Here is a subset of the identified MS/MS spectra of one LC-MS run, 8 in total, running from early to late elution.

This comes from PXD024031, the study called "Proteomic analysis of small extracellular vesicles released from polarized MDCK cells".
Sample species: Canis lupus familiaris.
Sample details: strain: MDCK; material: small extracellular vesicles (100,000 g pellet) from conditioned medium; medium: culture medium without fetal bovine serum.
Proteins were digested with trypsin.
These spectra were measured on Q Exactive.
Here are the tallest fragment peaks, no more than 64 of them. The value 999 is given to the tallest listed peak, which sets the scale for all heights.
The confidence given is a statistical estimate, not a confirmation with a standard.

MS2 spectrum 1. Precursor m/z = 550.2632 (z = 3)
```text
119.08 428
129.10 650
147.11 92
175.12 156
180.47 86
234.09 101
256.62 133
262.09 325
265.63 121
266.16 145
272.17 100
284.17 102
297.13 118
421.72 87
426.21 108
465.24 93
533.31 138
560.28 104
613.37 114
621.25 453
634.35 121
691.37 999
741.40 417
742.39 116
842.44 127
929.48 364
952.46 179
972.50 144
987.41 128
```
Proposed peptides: {"KAC(+57.02)C(+57.02)TVSTSQELHK": "90%"}
Annotated peaks: 129.10: y1-H2O, 147.11: y1, 266.16: y2-H2O, 284.17: y2, 421.72: y7^2+, 465.24: y8^2+, 621.25: b5, 741.40: y6, 842.44: y7, 929.48: y8

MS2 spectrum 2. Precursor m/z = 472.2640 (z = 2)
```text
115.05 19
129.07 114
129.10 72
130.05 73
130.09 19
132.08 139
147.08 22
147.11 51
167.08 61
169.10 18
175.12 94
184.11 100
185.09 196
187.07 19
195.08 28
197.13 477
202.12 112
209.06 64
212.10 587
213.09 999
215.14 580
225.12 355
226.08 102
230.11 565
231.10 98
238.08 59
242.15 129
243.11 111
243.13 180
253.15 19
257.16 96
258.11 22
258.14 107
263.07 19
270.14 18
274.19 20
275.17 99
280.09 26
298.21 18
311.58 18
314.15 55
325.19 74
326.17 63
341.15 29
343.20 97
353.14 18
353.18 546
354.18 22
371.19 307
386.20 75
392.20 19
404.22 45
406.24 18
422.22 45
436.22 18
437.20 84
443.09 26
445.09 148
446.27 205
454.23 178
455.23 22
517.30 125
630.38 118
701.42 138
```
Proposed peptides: {"NQAIIEQK": "90%"}
Annotated peaks: 129.10: y1-H2O, 130.09: y1-NH3, 147.11: y1, 226.08: b2-NH3, 243.11: b2, 257.16: y2-H2O, 258.14: y2-NH3, 275.17: y2, 314.15: b3, 386.20: y3-H2O, 404.22: y3, 406.24: y7-H2O^2+, 517.30: y4, 630.38: y5, 701.42: y6

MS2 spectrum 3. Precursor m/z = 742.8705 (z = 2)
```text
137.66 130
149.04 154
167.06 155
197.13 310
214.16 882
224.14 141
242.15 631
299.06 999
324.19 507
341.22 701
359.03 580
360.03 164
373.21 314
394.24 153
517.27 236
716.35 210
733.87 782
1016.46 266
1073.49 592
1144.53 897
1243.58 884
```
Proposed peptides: {"QLVAGGGGEGAAGSPEK": "90%"}
Annotated peaks: 214.16: a2, 224.14: b2-H2O, 242.15: b2, 324.19: b3-NH3, 341.22: b3, 373.21: y3, 394.24: b4-H2O, 517.27: y5, 716.35: y8, 733.87: parent-H2O^2+, 1016.46: y12, 1073.49: y13, 1144.53: y14, 1243.58: y15

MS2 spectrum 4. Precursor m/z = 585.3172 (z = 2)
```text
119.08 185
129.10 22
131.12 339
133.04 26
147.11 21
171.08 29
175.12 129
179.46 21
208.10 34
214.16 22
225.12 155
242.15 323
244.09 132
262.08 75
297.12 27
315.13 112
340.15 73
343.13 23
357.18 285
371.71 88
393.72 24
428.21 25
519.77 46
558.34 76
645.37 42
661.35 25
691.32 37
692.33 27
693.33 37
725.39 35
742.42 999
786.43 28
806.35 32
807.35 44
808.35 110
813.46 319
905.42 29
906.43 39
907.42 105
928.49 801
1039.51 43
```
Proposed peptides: {"LQGESPLAQAR": "95%", "LQGEPSLAQAR": "5%"}
The peaks leave doubt about the order of one residue pair.
Annotated peaks under the best match: 175.12: y1, 214.16: a2, 225.12: b2-NH3, 242.15: b2, 297.12: int QGE-H2O, 315.13: int QGE, 371.71: y7^2+, 428.21: b4, 519.77: y10-H2O^2+, 558.34: y5, 725.39: b7, 742.42: y7, 928.49: y9, 1039.51: y10-NH3

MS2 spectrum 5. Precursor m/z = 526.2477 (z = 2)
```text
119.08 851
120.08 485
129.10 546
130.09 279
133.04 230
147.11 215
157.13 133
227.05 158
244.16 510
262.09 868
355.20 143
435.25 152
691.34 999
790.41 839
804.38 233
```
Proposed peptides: {"TC(+57.02)VFGNEPK": "99%"}
Annotated peaks: 120.08: immonium F, 129.10: y1-H2O, 130.09: y1-NH3, 133.04: immonium C(cam), 147.11: y1, 244.16: y2, 262.09: b2, 355.20: y3-H2O, 691.34: y6, 790.41: y7

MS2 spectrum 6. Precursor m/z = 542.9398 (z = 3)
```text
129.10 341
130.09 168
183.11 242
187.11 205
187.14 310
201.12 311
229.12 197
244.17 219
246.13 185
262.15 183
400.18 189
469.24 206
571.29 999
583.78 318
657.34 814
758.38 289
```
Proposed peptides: {"LDITPNSGATGNNAGPK": "90%"}
Annotated peaks: 129.10: y1-H2O, 130.09: y1-NH3, 201.12: a2, 229.12: b2, 244.17: y2, 400.18: int TPNS, 469.24: y5-NH3, 583.78: y13-H2O^2+, 657.34: y7, 758.38: y8

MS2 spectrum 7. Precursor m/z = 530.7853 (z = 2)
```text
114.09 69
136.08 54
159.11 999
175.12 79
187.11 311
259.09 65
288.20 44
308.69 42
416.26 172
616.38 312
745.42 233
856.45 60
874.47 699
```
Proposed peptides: {"SVEESLQIR": "99%"}
Annotated peaks: 159.11: a2, 175.12: y1, 187.11: b2, 259.09: int EE, 288.20: y2, 308.69: y5^2+, 416.26: y3, 616.38: y5, 745.42: y6, 856.45: y7-H2O, 874.47: y7

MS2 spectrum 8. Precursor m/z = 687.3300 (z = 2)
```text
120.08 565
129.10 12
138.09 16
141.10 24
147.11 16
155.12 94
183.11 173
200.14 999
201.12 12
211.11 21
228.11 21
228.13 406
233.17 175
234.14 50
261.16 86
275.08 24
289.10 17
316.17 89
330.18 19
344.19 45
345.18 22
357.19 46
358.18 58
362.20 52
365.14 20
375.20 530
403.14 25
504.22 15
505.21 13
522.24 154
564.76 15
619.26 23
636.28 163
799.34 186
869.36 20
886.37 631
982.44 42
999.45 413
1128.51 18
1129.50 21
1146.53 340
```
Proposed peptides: {"NLFLSYNC(+57.02)QSK": "99%"}
Annotated peaks: 120.08: immonium F, 129.10: y1-H2O, 147.11: y1, 183.11: int LS-H2O, 200.14: a2, 201.12: int LS, 211.11: b2-NH3, 228.13: b2, 233.17: int LF-CO, 234.14: y2, 261.16: int LF, 275.08: int NC(+57.02), 289.10: int C(+57.02)Q, 344.19: y3-H2O, 345.18: y3-NH3, 357.19: b3-H2O, 358.18: b3-NH3, 362.20: y3, 365.14: int SYN, 375.20: b3, 403.14: int NC(+57.02)Q, 504.22: y4-H2O, 505.21: y4-NH3, 522.24: y4, 564.76: y9-H2O^2+, 619.26: y5-NH3, 636.28: y5, 799.34: y6, 886.37: y7, 982.44: y8-NH3, 999.45: y8, 1128.51: y9-H2O, 1129.50: y9-NH3, 1146.53: y9